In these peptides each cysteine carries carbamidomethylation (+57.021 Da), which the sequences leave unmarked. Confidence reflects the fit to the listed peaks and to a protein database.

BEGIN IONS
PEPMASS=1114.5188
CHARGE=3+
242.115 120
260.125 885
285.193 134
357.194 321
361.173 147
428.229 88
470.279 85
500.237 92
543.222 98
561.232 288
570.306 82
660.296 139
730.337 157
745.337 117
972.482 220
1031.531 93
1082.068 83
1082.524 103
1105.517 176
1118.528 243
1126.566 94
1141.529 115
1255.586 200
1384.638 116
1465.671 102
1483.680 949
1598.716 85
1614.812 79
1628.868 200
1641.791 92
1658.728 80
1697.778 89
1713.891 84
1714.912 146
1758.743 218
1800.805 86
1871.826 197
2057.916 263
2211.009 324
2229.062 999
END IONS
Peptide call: AAGLPGYGADVPGQQAPGPHGTGPDSAGQGPAGSTPGS
Confidence: 60%
Other candidates: something else, 40%
Measured neutral mass: 3340.535 Da
Interpreted peaks: 242.115 (y3-18), 260.125 (y3), 361.173 (y4), 561.232 (int(PGYGAD)), 730.337 (y9), 972.482 (b11), 1126.566 (b13), 1871.826 (y22-17)

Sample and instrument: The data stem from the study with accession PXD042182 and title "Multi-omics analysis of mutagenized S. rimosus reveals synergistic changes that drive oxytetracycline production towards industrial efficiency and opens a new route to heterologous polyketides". Organism: Streptomyces rimosus subsp. rimosus. Proteolytic enzyme: trypsin. Instrument | Q Exactive HF. The software merged each recognised isotope cluster into one peak at charge 1.